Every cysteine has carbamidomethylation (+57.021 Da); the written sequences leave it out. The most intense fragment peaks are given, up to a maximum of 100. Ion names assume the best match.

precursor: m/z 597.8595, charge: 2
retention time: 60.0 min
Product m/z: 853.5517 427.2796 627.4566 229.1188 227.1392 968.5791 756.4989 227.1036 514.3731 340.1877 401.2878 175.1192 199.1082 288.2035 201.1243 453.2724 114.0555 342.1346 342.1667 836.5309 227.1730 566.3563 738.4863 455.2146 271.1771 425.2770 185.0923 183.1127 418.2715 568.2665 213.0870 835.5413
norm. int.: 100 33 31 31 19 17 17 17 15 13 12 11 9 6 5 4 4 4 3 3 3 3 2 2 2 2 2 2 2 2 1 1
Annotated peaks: y_1 175.1192; y_2 288.2035; y_3 401.2878; y_4 514.3731; y_5 627.4566; y_6 756.4989; y_7 853.5517; y_7 2+ 427.2796; y_8 968.5791; b_1 114.0555; b_2 227.1392; b_3 342.1667; b_5 568.2665; y_2-NH3 271.1771; y_6-H2O 738.4863; y_7-H2O 835.5413; y_7-NH3 836.5309; y_7-H2O 2+ 418.2715; internal-DP-CO 185.0923; internal-PE-CO 199.1082; internal-LD-CO 201.1243; internal-DP 213.0870; internal-PE 227.1036; internal-LD 229.1188; internal-PEL 340.1877; internal-PELL 453.2724; internal-LDPE 455.2146; internal-PELLL 566.3563
Candidate sequences:
  [+42.0106]-ALDPELLLLR: 0.99
Modified residues: acetylation on the N-terminus
Formula: C55H95N13O16
Calculated mass: 1193.7020 Da
Precursor error: +2.1 ppm
Bond coverage: 9 of 9
Source protein: Cell cycle and apoptosis regulator protein 2 (CCAR2, Q8N163)
Protein's organism: Homo sapiens

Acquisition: The biological source of the sample is Homo sapiens. Ions fragmented via HCD.